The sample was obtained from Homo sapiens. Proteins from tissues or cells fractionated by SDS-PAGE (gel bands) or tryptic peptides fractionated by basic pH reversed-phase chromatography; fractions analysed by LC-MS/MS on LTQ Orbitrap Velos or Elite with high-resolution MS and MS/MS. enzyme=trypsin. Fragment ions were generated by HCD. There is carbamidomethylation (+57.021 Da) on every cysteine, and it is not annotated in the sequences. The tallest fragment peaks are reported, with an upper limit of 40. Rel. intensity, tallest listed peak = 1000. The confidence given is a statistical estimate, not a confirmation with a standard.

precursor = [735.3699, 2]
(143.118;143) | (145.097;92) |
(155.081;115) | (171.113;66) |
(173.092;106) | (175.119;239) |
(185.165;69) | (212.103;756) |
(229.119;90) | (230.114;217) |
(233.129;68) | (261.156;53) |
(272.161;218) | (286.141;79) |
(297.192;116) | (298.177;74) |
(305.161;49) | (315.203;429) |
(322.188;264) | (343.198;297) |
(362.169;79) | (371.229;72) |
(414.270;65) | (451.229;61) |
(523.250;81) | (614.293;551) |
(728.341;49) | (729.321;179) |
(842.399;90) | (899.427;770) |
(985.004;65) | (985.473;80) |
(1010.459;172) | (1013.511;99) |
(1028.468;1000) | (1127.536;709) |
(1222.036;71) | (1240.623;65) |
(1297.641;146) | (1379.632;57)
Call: ATGLVEGLDYQ[+0.9840]FR
Match probability: 0.99
PTMs: deamidation on Q11
Monoisotopic mass: 1468.7198 Da
Precursor error: +3.7 ppm
Explained intensity: 87%
Species: Homo sapiens
Order not shown by the fragments: A1-T2
Peaks accounted for:
(143.118;143) "internal-GL-CO" | (145.097;92) "a_2" |
(155.081;115) "b_2-H2O" | (171.113;66) "internal-GL" |
(173.092;106) "b_2" | (175.119;239) "y_1" |
(185.165;69) "unassigned" | (212.103;756) "b_3-H2O" |
(229.119;90) "internal-VE" | (230.114;217) "b_3" |
(233.129;68) "unassigned" | (261.156;53) "unassigned" |
(272.161;218) "internal-TGL" | (286.141;79) "internal-VEG" |
(297.192;116) "unassigned" | (298.177;74) "unassigned" |
(305.161;49) "y_2-NH3" | (315.203;429) "a_4" |
(322.188;264) "y_2" | (343.198;297) "b_4" |
(362.169;79) "unassigned" | (371.229;72) "internal-TGLV" |
(414.270;65) "unassigned" | (451.229;61) "y_3" |
(523.250;81) "unassigned" | (614.293;551) "y_4" |
(728.341;49) "unassigned" | (729.321;179) "y_5" |
(842.399;90) "y_6" | (899.427;770) "y_7" |
(985.004;65) "unassigned" | (985.473;80) "unassigned" |
(1010.459;172) "y_8-H2O" | (1013.511;99) "unassigned" |
(1028.468;1000) "y_8" | (1127.536;709) "y_9" |
(1222.036;71) "unassigned" | (1240.623;65) "y_10" |
(1297.641;146) "y_11" | (1379.632;57) "unassigned"